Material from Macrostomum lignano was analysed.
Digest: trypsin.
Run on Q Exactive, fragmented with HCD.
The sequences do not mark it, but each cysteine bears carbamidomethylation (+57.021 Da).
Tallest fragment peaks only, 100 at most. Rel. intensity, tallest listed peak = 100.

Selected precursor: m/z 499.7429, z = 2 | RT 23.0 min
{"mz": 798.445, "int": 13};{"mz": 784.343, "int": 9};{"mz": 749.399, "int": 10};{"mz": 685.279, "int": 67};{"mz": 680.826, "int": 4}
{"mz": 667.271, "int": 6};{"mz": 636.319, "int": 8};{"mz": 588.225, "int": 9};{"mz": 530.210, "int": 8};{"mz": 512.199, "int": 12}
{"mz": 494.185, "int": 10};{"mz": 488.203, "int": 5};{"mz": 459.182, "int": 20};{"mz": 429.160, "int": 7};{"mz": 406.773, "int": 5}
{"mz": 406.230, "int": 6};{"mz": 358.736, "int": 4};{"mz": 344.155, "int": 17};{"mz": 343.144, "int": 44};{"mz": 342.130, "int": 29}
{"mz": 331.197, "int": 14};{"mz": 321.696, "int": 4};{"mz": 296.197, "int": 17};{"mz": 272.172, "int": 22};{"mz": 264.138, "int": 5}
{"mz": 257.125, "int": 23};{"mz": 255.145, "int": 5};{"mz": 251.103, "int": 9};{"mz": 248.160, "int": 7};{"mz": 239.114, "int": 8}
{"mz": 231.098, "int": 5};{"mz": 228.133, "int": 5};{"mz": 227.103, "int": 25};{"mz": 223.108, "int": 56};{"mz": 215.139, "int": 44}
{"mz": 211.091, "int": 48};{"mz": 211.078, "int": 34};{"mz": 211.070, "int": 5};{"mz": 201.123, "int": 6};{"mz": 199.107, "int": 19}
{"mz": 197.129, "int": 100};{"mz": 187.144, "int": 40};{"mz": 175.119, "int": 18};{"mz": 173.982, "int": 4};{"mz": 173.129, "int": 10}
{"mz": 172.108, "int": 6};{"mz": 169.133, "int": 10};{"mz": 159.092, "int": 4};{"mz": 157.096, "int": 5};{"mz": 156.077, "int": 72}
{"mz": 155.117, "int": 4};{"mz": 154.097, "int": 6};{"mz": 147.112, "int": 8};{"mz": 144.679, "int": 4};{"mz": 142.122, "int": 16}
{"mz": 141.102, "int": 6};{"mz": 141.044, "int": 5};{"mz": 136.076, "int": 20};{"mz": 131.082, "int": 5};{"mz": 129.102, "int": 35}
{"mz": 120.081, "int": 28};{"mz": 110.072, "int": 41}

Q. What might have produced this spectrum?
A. ITVPEDSTH, 0.99

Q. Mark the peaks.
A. b2-H2O (197.13); y1 (156.08); y6 (685.28); b2 (215.14); y6++ (343.14); H immonium (110.07); a2 (187.14); int. PED (342.13); int. PE (227.10); y2 (257.13); y4 (459.18); int. PE-CO (199.11); y3 (344.16); b3-H2O (296.20); int. TV-CO (173.13); y7 (784.34); y5 (588.23); y2-H2O (239.11); int. PEDST (530.21); int. PEDS (429.16); int. TV (201.12); y6-H2O (667.27)

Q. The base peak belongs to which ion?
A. You are looking at b2-H2O at m/z 197.129, which corresponds to the first 2 residues (IT), charge 1+ after loss of water.